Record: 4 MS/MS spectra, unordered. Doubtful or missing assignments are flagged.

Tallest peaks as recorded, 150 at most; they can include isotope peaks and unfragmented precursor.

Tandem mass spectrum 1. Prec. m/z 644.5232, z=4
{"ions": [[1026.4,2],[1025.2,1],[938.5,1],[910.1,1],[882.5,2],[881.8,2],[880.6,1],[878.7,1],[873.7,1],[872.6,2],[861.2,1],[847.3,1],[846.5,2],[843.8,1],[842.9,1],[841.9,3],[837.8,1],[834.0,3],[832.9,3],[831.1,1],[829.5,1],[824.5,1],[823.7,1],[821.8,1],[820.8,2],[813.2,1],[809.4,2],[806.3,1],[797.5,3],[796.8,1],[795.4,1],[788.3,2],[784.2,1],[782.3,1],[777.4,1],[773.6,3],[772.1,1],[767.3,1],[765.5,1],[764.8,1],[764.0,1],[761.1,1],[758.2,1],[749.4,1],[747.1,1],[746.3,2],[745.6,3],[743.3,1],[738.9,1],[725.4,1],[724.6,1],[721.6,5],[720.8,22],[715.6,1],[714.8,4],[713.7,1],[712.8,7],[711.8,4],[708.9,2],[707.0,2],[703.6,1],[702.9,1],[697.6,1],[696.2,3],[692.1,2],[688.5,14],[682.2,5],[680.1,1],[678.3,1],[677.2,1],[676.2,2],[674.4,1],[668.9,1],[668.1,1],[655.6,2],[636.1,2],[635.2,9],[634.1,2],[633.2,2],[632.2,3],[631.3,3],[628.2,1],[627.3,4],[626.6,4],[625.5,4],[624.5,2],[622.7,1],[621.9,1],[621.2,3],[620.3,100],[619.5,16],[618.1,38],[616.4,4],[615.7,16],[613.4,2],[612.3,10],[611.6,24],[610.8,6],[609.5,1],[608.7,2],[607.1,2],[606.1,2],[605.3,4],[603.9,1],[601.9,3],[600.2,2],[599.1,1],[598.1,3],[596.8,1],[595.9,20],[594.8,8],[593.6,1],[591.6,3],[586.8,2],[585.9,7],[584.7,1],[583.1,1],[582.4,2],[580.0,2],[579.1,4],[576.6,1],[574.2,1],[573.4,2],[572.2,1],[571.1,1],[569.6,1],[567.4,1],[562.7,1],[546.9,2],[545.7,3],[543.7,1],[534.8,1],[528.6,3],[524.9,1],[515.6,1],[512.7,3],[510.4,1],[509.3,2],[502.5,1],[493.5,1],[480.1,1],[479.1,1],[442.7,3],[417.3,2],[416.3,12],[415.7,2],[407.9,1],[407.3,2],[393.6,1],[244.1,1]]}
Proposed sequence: GRSDPYHATTGPLS[+79.9663]PSKDC[+57.0215]GS[+79.9663]PK (moderate) or GRSDPYHATTGPLSPS[+79.9663]KDC[+57.0215]GS[+79.9663]PK (very weak) or GRSDPYHATTGPLS[+79.9663]PS[+79.9663]KDC[+57.0215]GSPK (very weak)
Same sequence; the site is what is uncertain.
Ion assignments (best match): 416.3 b4, 417.3 b4+i, 619.5 y11-H3PO4²⁺, 620.3 precursor-H3PO4⁴⁺, 676.2 b6, 677.2 b6+i, 688.5 y18³⁺, 711.8 b14-H3PO4²⁺, 720.8 y19³⁺, 797.5 y15-H3PO4²⁺, 832.9 y16-H3PO4²⁺, 846.5 y15²⁺, 881.8 y16²⁺

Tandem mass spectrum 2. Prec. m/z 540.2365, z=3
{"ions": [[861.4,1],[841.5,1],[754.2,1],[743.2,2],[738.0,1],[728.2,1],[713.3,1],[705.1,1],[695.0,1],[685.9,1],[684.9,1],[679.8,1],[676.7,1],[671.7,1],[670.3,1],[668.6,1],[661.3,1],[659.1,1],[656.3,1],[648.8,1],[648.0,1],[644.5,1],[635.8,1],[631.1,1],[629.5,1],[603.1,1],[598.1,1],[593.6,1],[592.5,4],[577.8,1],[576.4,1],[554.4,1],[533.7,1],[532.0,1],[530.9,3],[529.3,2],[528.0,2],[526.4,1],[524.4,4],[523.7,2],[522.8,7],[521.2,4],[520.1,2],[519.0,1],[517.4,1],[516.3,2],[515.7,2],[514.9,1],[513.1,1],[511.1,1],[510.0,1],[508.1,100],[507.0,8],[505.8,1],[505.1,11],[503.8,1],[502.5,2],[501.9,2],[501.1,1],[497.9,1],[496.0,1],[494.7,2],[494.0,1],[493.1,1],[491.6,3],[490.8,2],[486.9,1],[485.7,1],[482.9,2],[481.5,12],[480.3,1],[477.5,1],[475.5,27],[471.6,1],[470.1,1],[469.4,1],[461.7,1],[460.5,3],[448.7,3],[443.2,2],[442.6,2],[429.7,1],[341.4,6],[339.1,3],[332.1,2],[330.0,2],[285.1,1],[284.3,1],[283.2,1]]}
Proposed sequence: not identified

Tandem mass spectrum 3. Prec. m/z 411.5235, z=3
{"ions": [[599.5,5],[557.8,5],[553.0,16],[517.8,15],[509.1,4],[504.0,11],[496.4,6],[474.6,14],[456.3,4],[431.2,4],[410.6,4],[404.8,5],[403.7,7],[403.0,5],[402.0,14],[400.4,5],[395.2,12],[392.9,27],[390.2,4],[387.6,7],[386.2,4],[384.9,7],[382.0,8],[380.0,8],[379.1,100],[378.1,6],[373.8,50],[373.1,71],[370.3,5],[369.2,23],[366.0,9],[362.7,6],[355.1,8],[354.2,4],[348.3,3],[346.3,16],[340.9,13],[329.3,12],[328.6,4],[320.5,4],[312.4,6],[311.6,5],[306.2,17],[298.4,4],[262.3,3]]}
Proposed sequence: KSRVS[+79.9663]VS[+79.9663]PGR (weak) or KS[+79.9663]RVSVS[+79.9663]PGR (very weak)
Same sequence; the site is what is uncertain.
Ion assignments (best match): 329.3 y3, 369.2 b6²⁺ or y9³⁺, 379.1 precursor-H3PO4³⁺, 382.0 y6²⁺ or y7-H3PO4²⁺, 403.7 b7-H3PO4²⁺, 504.0 y9-H3PO4²⁺, 553.0 y9²⁺

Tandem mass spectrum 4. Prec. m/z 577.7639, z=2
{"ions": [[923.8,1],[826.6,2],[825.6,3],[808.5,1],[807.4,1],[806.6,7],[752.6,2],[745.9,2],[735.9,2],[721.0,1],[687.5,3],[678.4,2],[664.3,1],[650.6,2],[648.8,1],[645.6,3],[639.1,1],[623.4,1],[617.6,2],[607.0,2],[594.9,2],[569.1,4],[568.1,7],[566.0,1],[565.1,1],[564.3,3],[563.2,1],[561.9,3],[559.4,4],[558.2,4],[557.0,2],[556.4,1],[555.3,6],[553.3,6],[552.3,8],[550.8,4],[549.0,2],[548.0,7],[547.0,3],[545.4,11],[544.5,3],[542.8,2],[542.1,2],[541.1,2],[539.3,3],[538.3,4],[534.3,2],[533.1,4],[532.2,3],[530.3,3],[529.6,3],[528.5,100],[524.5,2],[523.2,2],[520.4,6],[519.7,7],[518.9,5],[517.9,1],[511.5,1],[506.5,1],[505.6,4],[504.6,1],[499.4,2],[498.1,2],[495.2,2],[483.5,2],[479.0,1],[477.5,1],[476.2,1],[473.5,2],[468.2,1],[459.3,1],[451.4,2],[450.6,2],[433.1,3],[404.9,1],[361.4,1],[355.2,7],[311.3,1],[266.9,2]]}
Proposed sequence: unknown

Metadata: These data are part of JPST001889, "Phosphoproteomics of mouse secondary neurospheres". The biological source of the sample is Mus musculus. Proteins extracted from secondary neurospheres, digested, phosphopeptides enriched by HAMMOC (hydroxy acid-modified metal oxide chromatography), label-free nanoLC-MS/MS on LTQ Orbitrap, Mascot search, phosphopeptide peak areas clustered. Proteolytic enzyme: trypsin. Which instrument? LTQ Orbitrap. Fragment masses are of low resolution, good to about 0.5 m/z.